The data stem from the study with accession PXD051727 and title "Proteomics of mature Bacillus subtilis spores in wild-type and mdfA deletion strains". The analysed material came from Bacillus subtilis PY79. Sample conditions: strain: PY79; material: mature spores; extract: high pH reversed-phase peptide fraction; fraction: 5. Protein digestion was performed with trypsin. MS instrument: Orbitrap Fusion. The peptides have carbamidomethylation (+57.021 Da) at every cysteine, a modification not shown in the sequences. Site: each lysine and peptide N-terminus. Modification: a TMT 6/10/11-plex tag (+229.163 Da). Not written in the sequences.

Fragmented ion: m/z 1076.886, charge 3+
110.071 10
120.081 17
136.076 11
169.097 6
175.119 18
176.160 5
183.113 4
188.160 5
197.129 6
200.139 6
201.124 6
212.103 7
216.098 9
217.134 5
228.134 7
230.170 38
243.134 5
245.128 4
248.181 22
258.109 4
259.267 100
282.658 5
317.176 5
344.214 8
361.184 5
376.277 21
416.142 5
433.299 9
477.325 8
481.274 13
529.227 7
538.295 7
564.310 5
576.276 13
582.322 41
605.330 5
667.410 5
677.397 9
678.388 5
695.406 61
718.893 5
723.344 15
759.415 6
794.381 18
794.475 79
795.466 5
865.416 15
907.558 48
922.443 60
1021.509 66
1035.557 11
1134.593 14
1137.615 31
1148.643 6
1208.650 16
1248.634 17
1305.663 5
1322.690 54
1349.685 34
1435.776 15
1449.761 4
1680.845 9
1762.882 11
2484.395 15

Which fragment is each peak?
175.119 [y1+ +R] | 361.184 [y3+ +GE] | 576.276 [y6+ +GSA] | 723.344 [y7+ +F] | 794.381 [y8+ +A] | 865.416 [y9+ +A] | 922.443 [y10+ +G] | 1021.509 [y11+ +V] | 1134.593 [y12+ +I] | 1248.634 [y13+ +N] | 1349.685 [y14+ +T] | 344.214 [b1+ +N] | 481.274 [b2+ +H] | 582.322 [b3+ +T] | 695.406 [b4+ +I] | 794.475 [b5+ +V] | 907.558 [b6+ +L] | 1137.615 [b8+ +N(deam)D] | 1208.650 [b9+ +A] | 1322.690 [b10+ +N] | 1435.776 [b11+ +L] | 564.310 [b3-H2O+] | 282.658 [b3-H2O++] | 677.397 [b4-H2O+] | 1305.663 [b10-NH3+] | 1762.882 [b14-H2O+] | 667.410 [a4+] | 183.113 [internal-TV-H2O] | 200.139 [internal-NL-CO] | 201.124 [internal-TV] | 216.098 [internal-TN] | 228.134 [internal-NL] | 243.134 [internal-LE] | 258.109 [internal-AGE] | 416.142 [internal-N(deam)DAN] | 110.071 [Imm-H] | 120.081 [Imm-F] | 230.170 [cleaved tag]

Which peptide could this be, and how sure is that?
NHTIVLN(deam)DANLEDTVTNIVGAAFGSAGER
Conf.: 0.95